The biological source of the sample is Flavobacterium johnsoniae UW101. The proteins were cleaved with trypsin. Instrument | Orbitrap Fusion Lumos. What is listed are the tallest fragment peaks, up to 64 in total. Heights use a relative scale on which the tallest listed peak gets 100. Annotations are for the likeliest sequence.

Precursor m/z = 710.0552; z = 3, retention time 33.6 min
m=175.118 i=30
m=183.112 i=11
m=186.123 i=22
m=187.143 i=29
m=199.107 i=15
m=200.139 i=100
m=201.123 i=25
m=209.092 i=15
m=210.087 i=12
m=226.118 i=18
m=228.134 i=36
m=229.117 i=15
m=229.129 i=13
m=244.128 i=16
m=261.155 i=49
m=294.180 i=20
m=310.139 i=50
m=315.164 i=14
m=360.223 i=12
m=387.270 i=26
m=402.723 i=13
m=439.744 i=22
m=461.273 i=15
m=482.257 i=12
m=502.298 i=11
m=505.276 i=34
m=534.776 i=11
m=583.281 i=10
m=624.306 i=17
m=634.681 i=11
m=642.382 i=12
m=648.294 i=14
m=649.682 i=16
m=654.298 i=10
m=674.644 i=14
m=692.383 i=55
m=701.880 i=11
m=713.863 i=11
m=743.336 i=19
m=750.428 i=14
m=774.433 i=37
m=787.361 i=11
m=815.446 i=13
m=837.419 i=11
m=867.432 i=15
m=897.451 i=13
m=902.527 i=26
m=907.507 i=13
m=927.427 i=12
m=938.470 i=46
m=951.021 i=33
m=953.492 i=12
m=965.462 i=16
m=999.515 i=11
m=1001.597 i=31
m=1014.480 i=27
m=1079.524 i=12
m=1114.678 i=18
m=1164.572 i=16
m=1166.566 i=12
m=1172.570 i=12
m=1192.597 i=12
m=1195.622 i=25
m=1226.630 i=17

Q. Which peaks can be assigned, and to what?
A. {"a2": 200.139, "y2": 261.155, "y7": 774.433, "b2": 228.134, "y18(2+)": 951.021, "y9": 1001.597, "b10": 1014.480, "y8": 902.527, "y10": 1114.678, "b12": 1226.630, "y2-NH3": 244.128, "y4": 461.273, "y14(2+)": 750.428, "b3": 315.164, "y17(2+)": 907.507, "y3": 360.223}

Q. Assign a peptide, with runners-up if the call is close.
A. NISGKEAENALVKAEITVNK
How sure: 99%

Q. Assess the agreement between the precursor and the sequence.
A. The expected m/z is 710.0585, making the error -4.6 ppm.

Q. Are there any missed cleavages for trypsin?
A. No cut occurred after K5 and K13, so the count is 2.

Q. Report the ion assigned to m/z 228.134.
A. m/z 228.134 is assigned as b2, that is, the first 2 residues (NI), charge 1+.

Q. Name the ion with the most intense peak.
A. m/z 200.139: a2, the first 2 residues (NI), charge 1+, minus CO.